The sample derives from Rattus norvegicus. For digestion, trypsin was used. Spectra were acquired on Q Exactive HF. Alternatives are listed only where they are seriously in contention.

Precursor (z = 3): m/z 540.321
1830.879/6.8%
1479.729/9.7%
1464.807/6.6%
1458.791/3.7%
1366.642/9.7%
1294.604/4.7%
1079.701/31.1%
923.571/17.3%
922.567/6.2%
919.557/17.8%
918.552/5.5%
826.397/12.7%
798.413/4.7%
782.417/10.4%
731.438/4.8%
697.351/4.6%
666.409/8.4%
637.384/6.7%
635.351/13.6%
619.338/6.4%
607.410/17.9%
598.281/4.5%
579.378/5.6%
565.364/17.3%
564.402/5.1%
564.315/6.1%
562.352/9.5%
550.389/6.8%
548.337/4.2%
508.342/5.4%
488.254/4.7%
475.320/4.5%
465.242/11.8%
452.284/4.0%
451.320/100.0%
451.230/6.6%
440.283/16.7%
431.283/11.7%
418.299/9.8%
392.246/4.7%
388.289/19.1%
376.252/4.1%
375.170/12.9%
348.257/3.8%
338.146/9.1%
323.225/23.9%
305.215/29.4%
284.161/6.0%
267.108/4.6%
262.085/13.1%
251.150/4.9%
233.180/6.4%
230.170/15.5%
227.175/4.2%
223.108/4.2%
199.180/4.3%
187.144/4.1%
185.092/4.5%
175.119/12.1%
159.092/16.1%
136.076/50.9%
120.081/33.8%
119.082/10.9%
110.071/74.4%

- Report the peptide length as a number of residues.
  Its length is 12 residues.

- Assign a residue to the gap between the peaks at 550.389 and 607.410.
  A residue mass of 57.021, that of glycine (G), matches the observed gap of 57.021.

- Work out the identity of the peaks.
  110.071 immonium H; 136.076 immonium Y; 267.108 b2; 305.215 cleaved tag; 338.146 b3; 451.230 b4; 451.320 y1; 550.389 y2; 564.315 b5; 607.410 y3; 635.351 b6; 798.413 b7

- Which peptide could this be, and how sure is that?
  EHALLAYTLGVK[TMTpro] (confidence 0.99)